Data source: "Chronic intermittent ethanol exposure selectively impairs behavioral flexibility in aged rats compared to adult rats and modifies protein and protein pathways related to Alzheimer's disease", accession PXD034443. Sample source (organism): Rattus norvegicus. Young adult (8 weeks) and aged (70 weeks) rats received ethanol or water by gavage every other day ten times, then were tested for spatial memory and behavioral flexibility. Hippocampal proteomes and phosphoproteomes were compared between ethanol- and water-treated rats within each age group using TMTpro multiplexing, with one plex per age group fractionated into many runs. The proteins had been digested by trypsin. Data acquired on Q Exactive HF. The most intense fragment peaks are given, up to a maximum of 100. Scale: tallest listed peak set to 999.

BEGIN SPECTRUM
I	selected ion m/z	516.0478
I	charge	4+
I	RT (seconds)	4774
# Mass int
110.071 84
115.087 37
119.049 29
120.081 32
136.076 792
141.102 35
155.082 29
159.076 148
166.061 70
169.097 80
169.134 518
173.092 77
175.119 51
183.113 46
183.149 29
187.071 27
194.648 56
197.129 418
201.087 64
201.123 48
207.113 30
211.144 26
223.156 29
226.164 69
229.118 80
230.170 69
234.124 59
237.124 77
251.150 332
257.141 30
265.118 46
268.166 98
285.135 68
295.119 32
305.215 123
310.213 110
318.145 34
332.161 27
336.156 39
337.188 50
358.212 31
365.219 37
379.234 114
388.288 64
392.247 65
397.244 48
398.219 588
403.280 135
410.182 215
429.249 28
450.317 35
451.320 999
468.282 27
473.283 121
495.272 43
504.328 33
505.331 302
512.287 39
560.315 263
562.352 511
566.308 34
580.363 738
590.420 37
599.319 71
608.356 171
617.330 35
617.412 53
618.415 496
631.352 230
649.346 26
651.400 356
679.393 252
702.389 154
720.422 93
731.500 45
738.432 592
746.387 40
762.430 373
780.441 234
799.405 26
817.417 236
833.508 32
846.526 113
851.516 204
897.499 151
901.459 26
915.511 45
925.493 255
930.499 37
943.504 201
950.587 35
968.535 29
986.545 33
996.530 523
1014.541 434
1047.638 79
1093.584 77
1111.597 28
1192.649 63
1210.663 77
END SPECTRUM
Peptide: IHFPLATYAPVISAEK[TMTpro] 0.99
Calculated monoisotopic mass: 2060.1631 Da
Backbone bonds with an ion: 14 of 15
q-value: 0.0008
Measured neutral mass: 2060.162 Da
Annotated peaks: y1 = 451.320; Y immonium = 136.076; y2 = 580.363; y4 = 738.432; b3 = 398.219; b9-H2O = 996.530; PV-CO internal = 169.134; y2-H2O = 562.352; b9 = 1014.541; PV internal = 197.129; b7-H2O = 762.430; y3 = 651.400; b2 = 251.150; b8-H2O = 925.493; b6 = 679.393; b7 = 780.441; y5 = 851.516; b8 = 943.504; b5 = 608.356; y14-NH3 2+ = 897.499; SA internal = 159.076; tag ion = 305.215; PVI internal = 310.213; APV internal = 268.166; y4-H2O = 720.422; H immonium = 110.071; AP internal = 169.097; y7 = 1047.638; b11 = 1210.663; TY-CO internal = 237.124; b10-H2O = 1093.584; AT internal = 173.092; y1 2+ = 226.164; HF internal = 285.135; AE internal = 201.087; b11-H2O = 1192.649; PVIS internal = 397.244; IS internal = 201.123; TY internal = 265.118; IS-H2O internal = 183.113; a8 = 915.511; b4 = 495.272; ATY internal = 336.156; y6 = 950.587; AP-CO internal = 141.102; PLATYA internal = 617.330; ATY-H2O internal = 318.145; a9 = 986.545; y5-H2O = 833.508; F immonium = 120.081; FPL internal = 358.212; HF-CO internal = 257.141; PL-CO internal = 183.149; AT-H2O internal = 155.082; a2 = 223.156; b10 = 1111.597; FPLA internal = 429.249; YAP internal = 332.161; PVISA internal = 468.282; PL internal = 211.144